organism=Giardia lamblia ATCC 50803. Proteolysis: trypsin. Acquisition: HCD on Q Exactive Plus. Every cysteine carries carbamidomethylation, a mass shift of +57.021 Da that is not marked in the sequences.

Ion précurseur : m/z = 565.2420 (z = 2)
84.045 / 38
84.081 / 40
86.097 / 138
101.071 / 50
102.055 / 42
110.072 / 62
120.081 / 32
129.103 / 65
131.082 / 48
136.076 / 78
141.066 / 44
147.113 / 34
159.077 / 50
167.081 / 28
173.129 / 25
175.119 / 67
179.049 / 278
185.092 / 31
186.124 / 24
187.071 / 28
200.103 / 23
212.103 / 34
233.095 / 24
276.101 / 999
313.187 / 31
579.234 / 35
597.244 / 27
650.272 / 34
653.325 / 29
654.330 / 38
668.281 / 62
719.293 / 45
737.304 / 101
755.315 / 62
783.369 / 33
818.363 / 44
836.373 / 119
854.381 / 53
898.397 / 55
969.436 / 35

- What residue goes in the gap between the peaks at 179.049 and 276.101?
  With a residue mass of 97.053, proline (P) matches the gap of 97.052.

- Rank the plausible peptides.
  EMAQHASVPC
ID confidence: very strong, 99%
Runners-up: none

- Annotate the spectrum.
  y1+ (179.049); y2+ (276.101); b5+ (597.244); b6+ (668.281); b7+ (755.315); b8+ (854.381); b5-H2O+ (579.234); b6-H2O+ (650.272); b7-H2O+ (737.304); b8-H2O+ (836.373); a1+ (102.055); a2+ (233.095); int AS-CO (131.082); int AS-H2O (141.066); int AS (159.077); int AQ (200.103); immonium E-H2O (84.045); immonium Q (101.071); immonium H (110.072)

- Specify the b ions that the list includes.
  b5, b6, b7 and b8.

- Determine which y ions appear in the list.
  y1 and y2.

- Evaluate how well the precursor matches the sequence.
  theoretical_mz=565.2419; error=+0.2 ppm.